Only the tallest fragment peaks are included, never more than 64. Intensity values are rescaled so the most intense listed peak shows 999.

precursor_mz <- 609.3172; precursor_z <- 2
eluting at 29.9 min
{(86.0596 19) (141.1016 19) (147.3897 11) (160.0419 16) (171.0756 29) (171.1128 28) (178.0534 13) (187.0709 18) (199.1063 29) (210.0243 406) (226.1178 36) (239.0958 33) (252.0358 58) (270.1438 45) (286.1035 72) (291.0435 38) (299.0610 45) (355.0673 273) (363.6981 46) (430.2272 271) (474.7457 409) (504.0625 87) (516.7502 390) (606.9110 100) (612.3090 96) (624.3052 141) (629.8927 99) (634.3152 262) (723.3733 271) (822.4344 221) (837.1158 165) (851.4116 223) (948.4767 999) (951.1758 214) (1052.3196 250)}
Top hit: TPAPQVAGFSSR
Reliability: probable
Competing matches: -
Modifications: none; Chemical formula: C53H84N16O17; Calculated mass: 1216.6200 Da; Intensity explained: 35%; Bonds covered: 4 of 11; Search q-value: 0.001; Protein match: Secreted serine peptidase, peptidase family S8A (sbtC, A0AAI8ZK15); Position in protein: 556-567; Taxon: Clavibacter nebraskensis; Order not shown by the fragments: T1-P2, P4-Q5, A7-R12
What each peak is: 171.11 is a2 | 199.11 is b2 | 270.14 is b3 | 474.75 is y9++ | 624.31 is y6 | 723.37 is y7 | 948.48 is y9

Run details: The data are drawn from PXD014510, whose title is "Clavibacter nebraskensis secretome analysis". Derived from Clavibacter nebraskensis NCPPB 2581. The protease used was trypsin. Source instrument: Q Exactive.